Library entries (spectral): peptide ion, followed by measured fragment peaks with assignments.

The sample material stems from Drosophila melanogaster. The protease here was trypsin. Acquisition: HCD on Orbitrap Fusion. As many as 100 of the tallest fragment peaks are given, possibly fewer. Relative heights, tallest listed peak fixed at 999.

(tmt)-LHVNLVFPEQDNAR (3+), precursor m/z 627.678
110.0712	105	Imm-H
113.0708	10	?
120.0806	101	Imm-F
136.0755	31	?
158.0921	26	y1-NH3+
175.1187	87	y1+
181.0969	10	?
199.1072	52	int(PE-CO)
200.1391	26	int(NL-CO)
214.1184	21	int(VN)
217.1334	17	int(FP-CO)
226.6624	56	?
227.1022	44	int(PE)
227.9550	15	?
227.9653	19	?
228.1338	15	int(NL)
229.1288	10	y2-NH3+
230.1698	103	tag ion
240.6597	106	b2++
244.1295	11	?
245.1279	14	int(FP)
276.1967	27	?
290.1942	120	b3++
298.7067	10	?
315.2591	26	a1+
317.2020	10	?
324.7058	37	?
333.2182	110	?
338.2110	11	b4-H2O++
343.1719	26	y3-NH3+
343.2536	72	b1+
346.7141	27	?
347.2155	999	b4++
355.1605	24	int(PEQ)
360.1986	117	y3+
381.2469	53	?
388.2550	13	?
389.7603	62	?
403.7576	147	b5++
415.1931	65	y7++
416.2484	13	?
430.2860	21	?
430.7810	31	?
436.3234	11	?
452.3180	36	a2+
470.1874	27	int(PEQD)
475.2266	38	y4+
480.3128	376	b2+
501.3228	38	?
551.3874	17	a3+
579.3130	27	?
579.3813	82	b3+
584.2287	14	int(PEQDN)
586.2574	26	y5-NH3+
603.2841	107	y5+
604.3387	11	?
614.4083	29	?
655.2675	16	int(PEQDNA)
665.4302	20	a4+
676.3753	17	?
693.4240	174	b4+
703.4059	12	?
714.3149	23	y6-H2O+
732.3254	98	y6+
761.4510	12	?
762.5173	11	?
778.5123	43	a5+
789.4482	20	?
806.5079	77	b5+
812.3491	39	y7-NH3+
812.4898	12	?
829.3788	314	y7+
839.4401	17	?
905.5764	22	b6+
958.4350	17	y8-H2O+
959.4208	18	y8-NH3+
976.4470	184	y8+
1025.5210	11	?
1075.5159	34	y9+
1096.5560	29	?
1099.5629	16	?
Reliability: confident

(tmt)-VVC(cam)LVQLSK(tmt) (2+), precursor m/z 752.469
110.0713	33	?
120.0807	24	?
173.1494	60	?
175.1563	22	?
176.1595	68	?
186.1530	28	?
188.1594	65	?
227.9647	31	?
228.1342	21	int(VQ)
229.1660	19	?
230.1697	999	tag ion
246.1268	27	int(C(cam)L-CO)
248.1808	12	?
260.1059	53	int(VC(cam))
274.1214	45	int(C(cam)L)
282.1814	12	?
301.2430	316	a1+
328.2372	13	?
328.2548	26	?
329.2381	498	b1+
330.2696	20	?
334.7040	10	?
341.2177	25	int(LVQ)
343.2536	19	?
359.1751	13	?
373.1900	98	int(VC(cam)L)
376.2753	323	y1+
400.3110	49	a2+
427.2372	10	?
428.3066	226	b2+
445.2968	11	y2-H2O+
457.2962	15	?
463.3074	302	y2+
468.2649	15	?
472.2582	35	int(VC(cam)LV)
473.3274	26	?
491.3036	14	?
492.3059	16	?
497.3268	55	?
501.2486	30	int(C(cam)LVQ)
505.3194	18	?
506.3205	25	?
514.7904	17	?
515.2989	17	?
544.3478	12	?
560.3427	87	a3+
576.3912	251	y3+
588.3373	418	b3+
590.4057	12	?
600.3210	12	?
602.3539	14	?
610.4106	50	?
636.3593	27	?
637.3614	108	?
639.3760	23	?
653.4205	10	?
673.4268	107	a4+
686.4387	35	y4-H2O+
687.4228	84	y4-NH3+
701.4210	319	b4+
704.4501	272	y4+
714.4294	10	?
717.3538	10	?
734.3754	15	?
735.3645	19	?
743.4625	22	prec-H2O++
743.9557	64	prec-NH3++
744.4296	11	?
768.4807	11	?
772.4955	65	a5+
800.4896	271	b5+
803.5183	232	y5+
817.5175	40	?
831.5552	10	?
899.5763	10	y6-NH3+
900.5518	45	a6+
916.6016	112	y6+
928.5478	320	b6+
1041.6348	110	b7+
1059.6078	26	y7-NH3+
1076.6327	193	y7+
1128.6611	39	b8+
1145.6979	11	?
1146.6743	22	?
1175.7013	231	y8+
1274.7717	64	?
1328.7795	27	?
1331.7896	19	?
1345.8062	231	?
1348.8149	102	?
1349.8125	118	?
Reliability: confident